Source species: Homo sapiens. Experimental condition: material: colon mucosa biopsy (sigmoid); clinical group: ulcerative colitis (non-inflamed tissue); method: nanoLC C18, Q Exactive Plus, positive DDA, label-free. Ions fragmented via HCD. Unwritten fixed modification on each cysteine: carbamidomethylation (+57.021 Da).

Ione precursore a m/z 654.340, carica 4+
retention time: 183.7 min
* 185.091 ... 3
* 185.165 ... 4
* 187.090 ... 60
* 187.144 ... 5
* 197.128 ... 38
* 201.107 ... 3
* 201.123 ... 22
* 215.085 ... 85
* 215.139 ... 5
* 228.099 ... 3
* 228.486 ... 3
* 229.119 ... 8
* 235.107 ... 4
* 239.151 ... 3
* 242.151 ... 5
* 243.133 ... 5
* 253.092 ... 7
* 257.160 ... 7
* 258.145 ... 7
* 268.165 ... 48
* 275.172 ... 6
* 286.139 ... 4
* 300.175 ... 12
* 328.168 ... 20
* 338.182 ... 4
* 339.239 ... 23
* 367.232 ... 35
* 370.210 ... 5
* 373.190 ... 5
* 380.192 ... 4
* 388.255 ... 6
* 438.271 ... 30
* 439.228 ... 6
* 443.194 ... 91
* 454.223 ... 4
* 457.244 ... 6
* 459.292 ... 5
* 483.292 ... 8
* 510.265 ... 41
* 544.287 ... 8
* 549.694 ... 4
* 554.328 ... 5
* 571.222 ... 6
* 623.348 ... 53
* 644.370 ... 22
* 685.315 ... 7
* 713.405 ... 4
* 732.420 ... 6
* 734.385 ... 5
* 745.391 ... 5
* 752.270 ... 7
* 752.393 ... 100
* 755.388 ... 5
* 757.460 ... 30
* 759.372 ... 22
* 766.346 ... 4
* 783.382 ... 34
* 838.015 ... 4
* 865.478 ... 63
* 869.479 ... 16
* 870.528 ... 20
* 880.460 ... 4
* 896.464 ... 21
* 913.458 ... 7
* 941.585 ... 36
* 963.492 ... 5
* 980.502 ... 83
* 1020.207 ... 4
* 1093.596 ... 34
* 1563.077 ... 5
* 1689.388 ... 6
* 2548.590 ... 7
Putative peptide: LKEYQEVMN[Deamidated]SKLGLDIEIATYR (0.50); alternatively LKEYQ[Deamidated]EVMNSKLGLDIEIATYR (0.35); alternatively another sequence or form (0.15)
Too few site-determining ions to place the modification firmly.
Neutral mass: 2613.331 Da
Ions assigned, taking the likeliest candidate: 752.393 [y6], 980.502 [y8], 865.478 [y7], 623.348 [y5], 510.265 [y4], 1093.596 [y9], 439.228 [y3], 734.385 [y6-H2O], 338.182 [y2], 286.139 [internal GLD]